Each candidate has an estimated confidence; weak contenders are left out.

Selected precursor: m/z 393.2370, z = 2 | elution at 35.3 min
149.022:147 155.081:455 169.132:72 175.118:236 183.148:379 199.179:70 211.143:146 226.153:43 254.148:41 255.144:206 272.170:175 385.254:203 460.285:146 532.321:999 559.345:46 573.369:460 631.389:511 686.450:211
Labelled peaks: [(175.12, "y1 +R"), (272.17, "y2 +P"), (385.25, "y3 +L"), (532.32, "y4 +F"), (631.39, "y5 +V"), (155.08, "b2 +GP"), (254.15, "b3 +V"), (255.14, "y2-17"), (226.15, "a3"), (183.15, "internal-LP-28"), (211.14, "internal-LP")]
First choice: GPVFLPR
Match confidence: 0.95
Competing matches: none
Mods: none; Calculated monoisotopic mass: 784.4596 Da; Precursor error: -0.1 ppm; Bonds covered: 5 of 6; Measured neutral mass: 784.459 Da; Residues whose order the peaks leave open: G1-P2

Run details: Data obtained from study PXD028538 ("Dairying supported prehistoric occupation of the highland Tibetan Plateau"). Calculus demineralized in EDTA, SP3 protocol (GuHCl, TCEP, CAA, magnetic beads), trypsin digestion, C18 StageTip desalting; nanoACQUITY C18 HSS T3 nanoLC, Q Exactive DDA top-12 HCD, positive mode. Sample details: extract: SP3 protein extraction, tryptic peptides. The sample was digested using trypsin. Measurements were performed with Q Exactive as the instrument.